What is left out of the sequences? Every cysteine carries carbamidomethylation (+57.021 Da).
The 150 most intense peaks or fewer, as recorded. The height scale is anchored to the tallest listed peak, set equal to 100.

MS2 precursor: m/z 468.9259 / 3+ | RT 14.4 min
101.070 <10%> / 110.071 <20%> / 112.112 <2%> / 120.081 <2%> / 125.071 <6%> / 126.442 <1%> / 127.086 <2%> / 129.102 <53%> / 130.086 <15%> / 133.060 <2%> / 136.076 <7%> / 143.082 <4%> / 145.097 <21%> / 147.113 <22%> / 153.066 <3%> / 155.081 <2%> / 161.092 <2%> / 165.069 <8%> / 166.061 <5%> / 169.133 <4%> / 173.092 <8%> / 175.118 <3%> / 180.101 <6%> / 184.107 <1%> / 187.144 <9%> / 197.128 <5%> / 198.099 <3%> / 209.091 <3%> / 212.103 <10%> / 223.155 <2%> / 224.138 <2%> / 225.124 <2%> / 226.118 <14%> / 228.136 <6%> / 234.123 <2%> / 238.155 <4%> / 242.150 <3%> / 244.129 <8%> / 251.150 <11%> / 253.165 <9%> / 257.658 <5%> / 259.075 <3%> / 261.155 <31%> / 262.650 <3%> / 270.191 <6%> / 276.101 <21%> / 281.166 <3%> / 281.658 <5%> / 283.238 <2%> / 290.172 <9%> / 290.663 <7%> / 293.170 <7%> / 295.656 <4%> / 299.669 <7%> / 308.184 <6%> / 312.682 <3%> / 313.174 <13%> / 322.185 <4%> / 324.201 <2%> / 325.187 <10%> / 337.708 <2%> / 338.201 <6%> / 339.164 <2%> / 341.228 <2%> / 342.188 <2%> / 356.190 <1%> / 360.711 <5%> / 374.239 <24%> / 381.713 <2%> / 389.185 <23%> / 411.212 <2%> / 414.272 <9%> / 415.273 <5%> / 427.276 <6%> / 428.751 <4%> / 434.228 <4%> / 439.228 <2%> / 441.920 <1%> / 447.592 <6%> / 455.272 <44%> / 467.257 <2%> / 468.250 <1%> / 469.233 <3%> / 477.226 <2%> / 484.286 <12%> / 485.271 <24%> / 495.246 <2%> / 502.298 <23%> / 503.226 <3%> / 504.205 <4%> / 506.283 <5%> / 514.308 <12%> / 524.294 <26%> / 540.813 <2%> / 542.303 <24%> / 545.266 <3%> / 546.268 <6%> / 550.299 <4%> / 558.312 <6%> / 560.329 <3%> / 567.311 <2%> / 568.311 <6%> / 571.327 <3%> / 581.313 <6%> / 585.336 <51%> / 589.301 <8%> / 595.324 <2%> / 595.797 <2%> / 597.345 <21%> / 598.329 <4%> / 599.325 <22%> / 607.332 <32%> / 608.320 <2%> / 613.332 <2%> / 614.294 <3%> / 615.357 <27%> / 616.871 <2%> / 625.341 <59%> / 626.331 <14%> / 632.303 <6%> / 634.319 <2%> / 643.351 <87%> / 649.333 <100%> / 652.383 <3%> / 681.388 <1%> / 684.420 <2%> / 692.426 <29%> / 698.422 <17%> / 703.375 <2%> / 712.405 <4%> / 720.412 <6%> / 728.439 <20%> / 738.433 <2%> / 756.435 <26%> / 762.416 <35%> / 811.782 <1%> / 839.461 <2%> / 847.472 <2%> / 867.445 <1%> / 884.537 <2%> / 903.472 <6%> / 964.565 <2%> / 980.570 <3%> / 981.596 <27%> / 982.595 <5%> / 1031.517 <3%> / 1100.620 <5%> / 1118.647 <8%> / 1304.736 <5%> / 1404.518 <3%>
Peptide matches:
- IRANSTIM(+15.99)QLNK	99%
Modifications: oxidation on M8
Error: +0.3 ppm
Bond coverage: 10 of 11
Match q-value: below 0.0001
Source protein: Pyruvate carboxylase (SMACR_05967, A0A8S8ZUM7)
Species: Sordaria macrospora
Observed mass: 1403.756 Da
Order not shown by the fragments: I1-R2
Annotation: y5 = 649.333 | b6 = 643.351 | b6-H2O = 625.341 | y1-H2O = 129.102 | y5-CH4SO = 585.336 | b4 = 455.272 | y6 = 762.416 | y2 = 261.155 | a6 = 615.357 | b5-H2O = 524.294 | b7 = 756.435 | b5 = 542.303 | y3 = 374.239 | y4-NH3 = 485.271 | internal IM(+15.99)Q = 389.185 | y4 = 502.298 | y1 = 147.113 | internal M(+15.99)Q = 276.101 | a7 = 728.439 | y6-CH4SO = 698.422 | y1-NH3 = 130.086 | b6-NH3 = 626.331 | b6-H2O++ = 313.174 | a5 = 514.308 | y4-H2O = 484.286 | imm. Q = 101.070 | b2-NH3 = 253.165 | y2-NH3 = 244.129 | y5-NH3 = 632.303 | a4 = 427.276 | b8 = 903.472 | b2 = 270.191 | internal LN = 228.136 | prec-CH4SO+++ = 447.592 | internal QL = 242.150 | internal M(+15.99)QLN = 503.226 | b5-H2O++ = 262.650 | y6++ = 381.713 | internal RAN = 342.188 | b2-NH3++ = 127.086 | b3-NH3 = 324.201 | b3 = 341.228 | internal QLN = 356.190

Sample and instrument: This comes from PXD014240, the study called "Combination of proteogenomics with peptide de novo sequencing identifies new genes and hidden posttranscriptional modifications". Derived from Sordaria macrospora. The enzyme used for digestion was trypsin.